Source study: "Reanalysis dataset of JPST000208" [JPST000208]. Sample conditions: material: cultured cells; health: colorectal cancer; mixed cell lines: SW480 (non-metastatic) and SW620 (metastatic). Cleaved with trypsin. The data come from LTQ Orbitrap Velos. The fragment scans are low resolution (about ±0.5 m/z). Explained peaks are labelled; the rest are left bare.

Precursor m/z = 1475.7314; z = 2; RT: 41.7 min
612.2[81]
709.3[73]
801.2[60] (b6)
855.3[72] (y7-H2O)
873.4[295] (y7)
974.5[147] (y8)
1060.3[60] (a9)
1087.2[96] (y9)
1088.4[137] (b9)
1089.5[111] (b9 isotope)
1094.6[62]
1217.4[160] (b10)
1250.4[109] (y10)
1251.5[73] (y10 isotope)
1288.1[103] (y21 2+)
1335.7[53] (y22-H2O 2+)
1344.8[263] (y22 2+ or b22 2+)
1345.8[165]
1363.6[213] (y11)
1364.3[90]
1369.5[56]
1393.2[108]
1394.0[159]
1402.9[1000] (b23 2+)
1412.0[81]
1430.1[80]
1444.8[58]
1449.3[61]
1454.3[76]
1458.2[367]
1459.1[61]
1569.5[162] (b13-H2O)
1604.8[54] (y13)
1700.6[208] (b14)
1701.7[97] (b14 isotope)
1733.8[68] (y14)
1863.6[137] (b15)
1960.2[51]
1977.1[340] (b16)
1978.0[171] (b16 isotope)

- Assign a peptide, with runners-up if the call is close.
  YVLHC[Carbamidomethyl]QGTEEEKILYLTPEQEKDK 99%

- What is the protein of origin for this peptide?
  Eukaryotic peptide chain release factor subunit 1 (ETF1, P62495), residues 331 to 354.

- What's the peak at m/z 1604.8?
  Ion y13 is the peak at m/z 1604.8: the last 13 residues (KILYLTPEQEKDK), charge 1+.

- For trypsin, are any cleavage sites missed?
  Total missed: 2 (after K12 and K22).